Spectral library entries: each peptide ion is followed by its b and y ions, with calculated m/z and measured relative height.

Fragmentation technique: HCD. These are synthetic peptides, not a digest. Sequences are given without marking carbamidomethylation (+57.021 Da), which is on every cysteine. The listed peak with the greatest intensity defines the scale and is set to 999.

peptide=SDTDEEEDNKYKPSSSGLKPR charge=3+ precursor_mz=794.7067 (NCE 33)
```text
- 175.1190	50 <y_1>
- 203.0663	320 <b_2>
- 272.1717	57 <y_2>
- 304.1139	68 <b_3>
- 416.2378	38 <y_8++>
- 419.1409	71 <b_4>
- 464.7642	360 <y_9++>
- 528.8116	94 <y_10++>
- 548.1835	53 <b_5>
- 570.3722	65 <y_5>
- 657.4042	40 <y_6>
- 731.4122	130 <y_13++>
- 744.4363	137 <y_7>
- 776.3259	31 <b_13++>
- 788.9257	90 <y_14++>
- 831.4683	147 <y_8>
- 853.4470	129 <y_15++>
- 917.9683	252 <y_16++>
- 928.5211	999 <y_9>
- 982.4896	151 <y_17++>
- 1040.0031	222 <y_18++>
- 1056.6160	140 <y_10>
- 1090.5270	135 <y_19++>
- 1219.6793	53 <y_11>
- 1326.4968	54 <b_11>
```

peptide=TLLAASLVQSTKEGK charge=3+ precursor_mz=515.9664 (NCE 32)
```text
- 147.1128	73 <y_1>
- 204.1343	185 <y_2>
- 215.1390	887 <b_2>
- 328.2231	135 <b_3>
- 333.1768	89 <y_3>
- 389.2087	25 <y_7++>
- 399.2602	28 <b_4>
- 438.7429	106 <y_8++>
- 461.2718	75 <y_4>
- 470.2973	6 <b_5>
- 495.2849	107 <y_9++>
- 538.8010	312 <y_10++>
- 557.3293	6 <b_6>
- 562.3195	102 <y_5>
- 574.3195	565 <y_11++>
- 609.8381	742 <y_12++>
- 649.3515	378 <y_6>
- 666.3801	999 <y_13++>
- 670.4134	6 <b_7>
- 700.3932	5 <b_14++>
- 722.9221	34 <y_14++>
- 777.4101	438 <y_7>
- 876.4785	446 <y_8>
- 989.5626	123 <y_9>
- 1076.5946	148 <y_10>
- 1147.6317	100 <y_11>
- 1218.6688	25 <y_12>
```

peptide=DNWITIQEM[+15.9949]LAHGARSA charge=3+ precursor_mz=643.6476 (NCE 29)
```text
- 230.0771	238 <b_2>
- 333.1881	35 <y_3>
- 404.2252	19 <y_4>
- 416.1565	338 <b_3>
- 461.2467	115 <y_5>
- 465.2347	29 <y_9++>
- 529.2405	45 <b_4>
- 529.7560	59 <y_10++>
- 593.7853	241 <y_11++>
- 598.3056	141 <y_6>
- 650.3273	282 <y_12++>
- 669.3427	203 <y_7>
- 700.8512	999 <y_13++>
- 757.3932	482 <y_14++>
- 782.4268	57 <y_8>
- 850.4329	149 <y_15++>
- 929.4622	40 <y_9>
- 1299.6473	24 <y_12>
```

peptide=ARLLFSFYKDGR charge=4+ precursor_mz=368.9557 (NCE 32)
```text
- 175.1190	187 <y_1>
- 228.1455	776 <b_2>
- 232.1404	811 <y_2>
- 319.6665	195 <y_5++>
- 341.2296	699 <b_3>
- 347.1674	445 <y_3>
- 393.2007	220 <y_6++>
- 436.7167	477 <y_7++>
- 454.3136	741 <b_4>
- 475.2623	719 <y_4>
- 510.2509	114 <y_8++>
- 601.3820	150 <b_5>
- 638.3256	999 <y_5>
- 785.3940	240 <y_6>
- 872.4261	164 <y_7>
```

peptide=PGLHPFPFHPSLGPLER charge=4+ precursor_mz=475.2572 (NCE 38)
```text
- 155.0815	344 <b_2>
- 175.1190	618 <y_1>
- 203.1159	43 <b_4++>
- 251.6423	47 <b_5++>
- 257.6528	72 <y_4++>
- 268.1656	198 <b_3>
- 304.1616	58 <y_2>
- 325.1765	118 <b_6++>
- 405.2245	462 <b_4>
- 417.2456	156 <y_3>
- 447.2371	37 <b_8++>
- 502.2773	113 <b_5>
- 503.2774	80 <y_9++>
- 514.2984	236 <y_4>
- 571.3198	425 <y_5>
- 649.3456	164 <b_6>
- 684.4039	323 <y_6>
- 771.4359	512 <y_7>
- 868.4887	999 <y_8>
- 893.4669	120 <b_8>
```